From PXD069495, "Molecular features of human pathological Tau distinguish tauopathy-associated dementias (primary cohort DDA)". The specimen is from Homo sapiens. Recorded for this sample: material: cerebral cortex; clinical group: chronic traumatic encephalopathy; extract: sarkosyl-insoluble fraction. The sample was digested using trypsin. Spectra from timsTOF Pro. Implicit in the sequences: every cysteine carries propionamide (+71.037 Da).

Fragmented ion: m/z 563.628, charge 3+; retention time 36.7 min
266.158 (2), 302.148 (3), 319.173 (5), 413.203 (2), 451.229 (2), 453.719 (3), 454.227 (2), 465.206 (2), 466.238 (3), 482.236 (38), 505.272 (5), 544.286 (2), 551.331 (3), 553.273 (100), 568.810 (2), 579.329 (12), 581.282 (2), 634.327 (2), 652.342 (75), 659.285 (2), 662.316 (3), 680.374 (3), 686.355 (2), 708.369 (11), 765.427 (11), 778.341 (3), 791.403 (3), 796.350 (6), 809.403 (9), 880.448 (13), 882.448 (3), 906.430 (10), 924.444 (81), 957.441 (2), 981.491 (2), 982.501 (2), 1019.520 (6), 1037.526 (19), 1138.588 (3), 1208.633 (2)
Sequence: KHEAIETDIVAYSGR
Confidence: 99%
Elemental formula: C73H117N21O25 | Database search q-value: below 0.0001 | Stretches of unproven order: K1-H2, E3-A4, S13-R15
Assigned peaks:
266.158 2 b2
302.148 3 y3-NH3
319.173 5 y3
413.203 2 unknown
451.229 2 HEAI internal
453.719 3 b8-H2O++
454.227 2 unknown
465.206 2 y4-NH3
466.238 3 b4
482.236 38 y4
505.272 5 unknown
544.286 2 unknown
551.331 3 a5
553.273 100 y5
568.810 2 unknown
579.329 12 b5
581.282 2 unknown
634.327 2 y6-H2O
652.342 75 y6
659.285 2 unknown
662.316 3 unknown
680.374 3 a6
686.355 2 unknown
708.369 11 b6
765.427 11 y7
778.341 3 unknown
791.403 3 b7-H2O
796.350 6 unknown
809.403 9 unknown
880.448 13 y8
882.448 3 unknown
906.430 10 b8-H2O
924.444 81 b8
957.441 2 unknown
981.491 2 y9
982.501 2 y9 isotope
1019.520 6 b9-H2O
1037.526 19 b9
1138.588 3 unknown
1208.633 2 unknown